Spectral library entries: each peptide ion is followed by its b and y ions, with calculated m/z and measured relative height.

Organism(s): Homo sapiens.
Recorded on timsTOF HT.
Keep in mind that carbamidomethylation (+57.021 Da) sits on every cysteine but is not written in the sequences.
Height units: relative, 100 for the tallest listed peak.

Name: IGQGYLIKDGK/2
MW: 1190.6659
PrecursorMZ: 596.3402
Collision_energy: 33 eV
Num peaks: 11
447.256 41 y4
519.256 54 b5
560.340 70 y5
632.340 100 b6
673.424 76 y6
745.424 33 b7
836.488 34 y7
893.509 39 y8
988.546 27 b9
1021.568 42 y9
1078.589 43 y10

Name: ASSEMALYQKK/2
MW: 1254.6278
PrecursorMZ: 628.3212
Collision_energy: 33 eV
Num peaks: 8
275.208 86 y2
403.266 100 y3
566.330 62 y4
679.414 45 y5
750.451 47 y6
881.491 25 y7
1010.534 34 y8
1097.566 83 y9

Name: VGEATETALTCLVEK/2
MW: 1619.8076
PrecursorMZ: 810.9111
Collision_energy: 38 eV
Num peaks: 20
276.155 100 y2
286.140 32 b3
357.177 30 b4
375.224 60 y3
458.225 62 b5
587.267 44 b6
648.339 70 y5
688.315 34 b7
749.386 55 y6
759.352 40 b8
862.470 14 y7
872.436 18 b9
933.507 39 y8
973.484 35 b10
1034.555 79 y9
1133.514 18 b11
1163.598 41 y10
1246.598 83 b12
1264.645 22 y11
1335.682 26 y12

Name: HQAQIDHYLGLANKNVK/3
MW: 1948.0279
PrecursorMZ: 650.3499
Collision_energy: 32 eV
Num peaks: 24
246.181 36 y2
266.125 67 b2
337.162 36 b3
360.224 48 y3
415.699 64 b7^2+
497.230 47 b8^2+
560.330 41 y10^2+
578.305 27 b5
582.283 45 b10^2+
602.362 49 y5
638.825 69 b11^2+
673.399 59 y6
693.331 35 b6
731.365 30 b13^2+
786.483 13 y7
795.413 41 b14^2+
830.390 32 b7
842.462 22 y15^2+
843.505 100 y8
901.968 46 b16^2+
906.492 26 y16^2+
956.589 15 y9
1119.652 11 y10
1276.643 31 b11

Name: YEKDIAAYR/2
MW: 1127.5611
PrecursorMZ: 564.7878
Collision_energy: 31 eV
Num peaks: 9
293.113 39 b2
480.257 36 y4
536.235 46 b4
593.341 19 y5
649.319 36 b5
708.367 73 y6
836.462 100 y7
954.457 36 b8
965.505 55 y8

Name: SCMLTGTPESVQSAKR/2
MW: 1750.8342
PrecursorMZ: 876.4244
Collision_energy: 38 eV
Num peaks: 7
248.070 98 b2
379.110 88 b3
492.194 86 b4
593.242 65 b5
775.442 100 y7
1001.537 72 y9
1373.738 58 y13

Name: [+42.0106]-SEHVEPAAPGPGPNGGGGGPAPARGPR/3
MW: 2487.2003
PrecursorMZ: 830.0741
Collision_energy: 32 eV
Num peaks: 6
396.151 100 b3
495.220 77 b4
624.262 90 b5
932.980 41 y22^2+
997.501 70 y23^2+
1047.035 94 y24^2+

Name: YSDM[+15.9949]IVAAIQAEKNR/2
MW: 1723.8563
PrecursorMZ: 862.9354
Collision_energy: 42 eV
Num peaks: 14
366.130 47 b3
417.257 44 y3
513.165 13 b4
617.337 100 y5
626.249 39 b5
725.317 34 b6
745.395 14 y6
796.355 29 b7
858.479 33 y7
867.392 22 b8
929.516 45 y8
1000.553 29 y9
1099.622 24 y10
1212.706 19 y11

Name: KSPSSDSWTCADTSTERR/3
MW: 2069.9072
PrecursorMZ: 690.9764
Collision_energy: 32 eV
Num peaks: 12
216.134 43 b2
375.199 36 y6^2+
487.251 25 b5
602.278 17 b6
691.810 23 y11^2+
735.326 30 y12^2+
749.390 22 y6
879.871 17 y15^2+
928.397 100 y16^2+
948.905 25 b17^2+
971.913 45 y17^2+
1322.532 21 b12

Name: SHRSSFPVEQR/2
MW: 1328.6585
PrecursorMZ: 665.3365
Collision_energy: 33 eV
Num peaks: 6
303.178 74 y2
432.220 100 y3
531.289 53 y4
775.410 60 y6
799.385 50 b7
898.453 63 b8

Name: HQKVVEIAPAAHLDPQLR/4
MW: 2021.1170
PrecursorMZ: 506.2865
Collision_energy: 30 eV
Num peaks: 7
257.161 100 y4^2+
513.314 46 y4
559.309 45 y10^2+
594.828 78 y11^2+
628.341 28 y5
741.425 23 y6
905.520 26 b8

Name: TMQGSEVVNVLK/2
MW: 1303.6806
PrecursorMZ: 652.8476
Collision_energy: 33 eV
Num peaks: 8
361.154 90 b3
572.377 82 y5
671.445 84 y6
800.488 38 y7
887.520 92 y8
944.541 100 y9
1045.498 91 b10
1072.600 73 y10

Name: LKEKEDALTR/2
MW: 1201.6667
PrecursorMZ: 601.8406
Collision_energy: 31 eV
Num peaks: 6
460.288 56 y4
499.324 100 b4
704.357 69 y6
832.452 64 y7
927.515 69 b8
961.495 45 y8

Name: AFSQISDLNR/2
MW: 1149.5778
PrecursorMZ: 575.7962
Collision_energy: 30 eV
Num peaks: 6
402.246 79 y3
604.305 58 y5
634.320 100 b6
717.389 58 y6
845.448 38 y7
932.480 56 y8